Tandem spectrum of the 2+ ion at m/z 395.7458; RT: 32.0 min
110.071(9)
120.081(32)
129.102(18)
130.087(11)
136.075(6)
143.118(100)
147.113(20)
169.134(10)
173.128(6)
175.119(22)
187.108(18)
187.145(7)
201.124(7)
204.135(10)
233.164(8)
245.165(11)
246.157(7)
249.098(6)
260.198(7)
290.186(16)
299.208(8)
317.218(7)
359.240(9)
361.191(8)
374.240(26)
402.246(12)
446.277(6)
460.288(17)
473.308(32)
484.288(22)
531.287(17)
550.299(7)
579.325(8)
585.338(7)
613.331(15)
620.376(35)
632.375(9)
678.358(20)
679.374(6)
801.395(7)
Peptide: (cam)-LFVGGIK
Assignment confidence: 60%
Other possibilities: (cam)-IFVGGIK - 30%
Neutral mass: 789.477 Da
Labelled peaks for the leading candidate:
110.071(9) (?)
120.081(32) (immonium F)
129.102(18) (y1-18)
130.087(11) (y1-17)
136.075(6) (?)
143.118(100) (a1)
147.113(20) (y1)
169.134(10) (?)
173.128(6) (?)
175.119(22) (?)
187.108(18) (?)
187.145(7) (?)
201.124(7) (?)
204.135(10) (?)
233.164(8) (?)
245.165(11) (?)
246.157(7) (?)
249.098(6) (?)
260.198(7) (y2)
290.186(16) (a2)
299.208(8) (y3-18)
317.218(7) (y3)
359.240(9) (?)
361.191(8) (?)
374.240(26) (y4)
402.246(12) (?)
446.277(6) (?)
460.288(17) (?)
473.308(32) (y5)
484.288(22) (?)
531.287(17) (b5)
550.299(7) (?)
579.325(8) (?)
585.338(7) (?)
613.331(15) (?)
620.376(35) (y6)
632.375(9) (?)
678.358(20) (?)
679.374(6) (?)
801.395(7) (?)

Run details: Source organism: Equus caballus. Sample details: material: embryo (conceptus). The protease used was trypsin. MS instrument: Q Exactive HF | fragmentation: HCD.